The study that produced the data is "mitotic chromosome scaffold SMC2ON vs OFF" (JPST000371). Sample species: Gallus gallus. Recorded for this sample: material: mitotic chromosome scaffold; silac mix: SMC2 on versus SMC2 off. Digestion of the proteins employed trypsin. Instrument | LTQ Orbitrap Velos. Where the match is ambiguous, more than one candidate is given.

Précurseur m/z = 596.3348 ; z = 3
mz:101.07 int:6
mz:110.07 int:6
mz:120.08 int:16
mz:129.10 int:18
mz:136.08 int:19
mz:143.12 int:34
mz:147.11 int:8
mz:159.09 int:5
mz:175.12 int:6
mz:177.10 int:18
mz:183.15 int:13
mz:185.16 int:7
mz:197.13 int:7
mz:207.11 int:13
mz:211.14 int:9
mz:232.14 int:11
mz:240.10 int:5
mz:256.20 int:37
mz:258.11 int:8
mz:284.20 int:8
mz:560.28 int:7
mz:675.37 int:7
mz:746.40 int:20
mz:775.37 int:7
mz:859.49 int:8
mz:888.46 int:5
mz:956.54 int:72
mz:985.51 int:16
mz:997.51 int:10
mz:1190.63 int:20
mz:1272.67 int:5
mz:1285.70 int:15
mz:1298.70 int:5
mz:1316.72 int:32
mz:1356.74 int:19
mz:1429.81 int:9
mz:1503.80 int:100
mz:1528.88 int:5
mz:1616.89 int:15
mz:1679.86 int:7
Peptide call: unidentified
Precursor neutral mass: 1785.983 Da